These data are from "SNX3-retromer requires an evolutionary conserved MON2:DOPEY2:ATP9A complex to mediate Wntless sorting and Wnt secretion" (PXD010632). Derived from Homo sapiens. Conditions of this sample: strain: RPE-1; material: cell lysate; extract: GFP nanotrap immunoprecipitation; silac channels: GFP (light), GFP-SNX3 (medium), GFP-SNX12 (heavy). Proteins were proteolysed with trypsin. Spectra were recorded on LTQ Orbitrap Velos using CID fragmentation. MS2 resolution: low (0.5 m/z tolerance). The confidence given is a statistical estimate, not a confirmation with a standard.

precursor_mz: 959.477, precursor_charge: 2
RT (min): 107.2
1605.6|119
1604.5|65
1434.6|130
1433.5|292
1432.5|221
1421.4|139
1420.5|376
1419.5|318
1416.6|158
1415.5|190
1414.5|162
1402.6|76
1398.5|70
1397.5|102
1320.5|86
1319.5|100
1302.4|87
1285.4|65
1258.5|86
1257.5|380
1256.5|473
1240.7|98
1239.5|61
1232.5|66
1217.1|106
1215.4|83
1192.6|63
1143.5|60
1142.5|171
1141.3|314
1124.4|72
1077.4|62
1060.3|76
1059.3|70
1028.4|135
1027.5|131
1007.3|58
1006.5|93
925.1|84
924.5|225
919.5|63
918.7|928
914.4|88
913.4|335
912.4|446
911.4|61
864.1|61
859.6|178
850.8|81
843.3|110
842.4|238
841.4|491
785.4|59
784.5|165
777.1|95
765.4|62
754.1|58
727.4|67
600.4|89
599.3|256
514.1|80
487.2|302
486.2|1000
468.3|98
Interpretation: LSLGQYDNDAGGQLPFSK[+8.0142]
P(correct): 99%
PTMs: a heavy SILAC label on K18; Theoretical neutral mass: 1916.9360 Da; Share of listed intensity explained: 66%; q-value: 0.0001; Species: Homo sapiens; Precursor neutral mass: 1916.939 Da; Order taken from the database: L1-S2, G4-Q5, P15-K18
Annotated peaks: 486.2 (y4), 841.4 (y8), 1256.5 (y12), 912.4 (y9), 1257.5 (y12 M+1), 913.4 (y9 M+1), 1419.5 (y13), 1141.3 (y11), 487.2 (y4 M+1), 599.3 (y5), 842.4 (y8 M+1), 1432.5 (b14), 1415.5 (b14-NH3), 859.6 (y16^2), 1142.5 (y11 M+1), 784.5 (y7), 1414.5 (b14-H2O), 1416.6 (b14-NH3 M+1), 1027.5 (y10), 1319.5 (b13), 468.3 (y4-H2O), 777.1 (b7), 1006.5 (b9), 600.4 (y5 M+1), 1302.4 (b13-NH3), 1320.5 (b13 M+1), 514.1 (y10^2), 1402.6 (y13-NH3), 1060.3 (b10-NH3), 1124.4 (y11-NH3), 1059.3 (b10-H2O), 727.4 (y6), 1604.5 (y15), 1077.4 (b10), 1239.5 (y12-NH3), 785.4 (y7 M+1), 1007.3 (b9 M+1)